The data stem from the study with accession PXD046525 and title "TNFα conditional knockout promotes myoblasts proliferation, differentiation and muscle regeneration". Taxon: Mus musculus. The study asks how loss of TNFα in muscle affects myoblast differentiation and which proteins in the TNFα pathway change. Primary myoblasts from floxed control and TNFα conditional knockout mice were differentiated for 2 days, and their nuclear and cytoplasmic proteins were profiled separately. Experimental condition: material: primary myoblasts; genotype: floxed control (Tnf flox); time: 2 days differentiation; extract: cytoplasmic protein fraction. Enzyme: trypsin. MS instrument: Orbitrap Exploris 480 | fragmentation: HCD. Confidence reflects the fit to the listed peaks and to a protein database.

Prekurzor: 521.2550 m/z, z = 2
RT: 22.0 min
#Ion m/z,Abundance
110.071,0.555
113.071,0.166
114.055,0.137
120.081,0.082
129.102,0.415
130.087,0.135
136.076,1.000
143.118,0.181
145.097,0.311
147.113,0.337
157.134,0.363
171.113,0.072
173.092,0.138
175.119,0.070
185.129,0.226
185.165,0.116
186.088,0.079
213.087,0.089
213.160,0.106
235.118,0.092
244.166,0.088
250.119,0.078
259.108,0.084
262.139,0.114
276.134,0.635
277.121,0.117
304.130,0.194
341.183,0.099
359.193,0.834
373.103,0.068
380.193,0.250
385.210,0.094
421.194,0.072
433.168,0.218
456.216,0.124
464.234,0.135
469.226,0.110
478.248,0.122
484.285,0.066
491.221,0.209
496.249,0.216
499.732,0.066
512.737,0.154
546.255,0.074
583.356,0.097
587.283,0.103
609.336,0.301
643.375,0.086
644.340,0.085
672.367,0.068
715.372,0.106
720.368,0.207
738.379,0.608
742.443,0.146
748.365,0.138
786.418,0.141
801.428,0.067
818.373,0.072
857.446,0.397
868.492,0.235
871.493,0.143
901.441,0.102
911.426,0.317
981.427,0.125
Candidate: [Delta:H(2)C(2)]-NYELHPDK
Confidence: 90%
Theoretical neutral mass: 1040.4927 Da | Precursor error: +2.6 ppm | Matched intensity: 56% | Cleavages seen: 7 of 7 | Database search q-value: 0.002 | Order not shown by the fragments: none
Peak labels: 147.113 -> y1 | 262.139 -> y2 | 359.193 -> y3 | 496.249 -> y4 | 609.336 -> y5 | 738.379 -> y6 | 901.441 -> y7 | 304.130 -> b2 | 433.168 -> b3 | 546.255 -> b4 | 129.102 -> y1-H2O | 130.087 -> y1-NH3 | 341.183 -> y3-H2O | 478.248 -> y4-H2O | 720.368 -> y6-H2O | 113.071 -> a1 | 276.134 -> a2 | 512.737 -> precursor-NH3^2 | 213.087 -> int. PD | 235.118 -> int. HP | 380.193 -> int. ELH | 110.071 -> imm(H) | 136.076 -> imm(Y)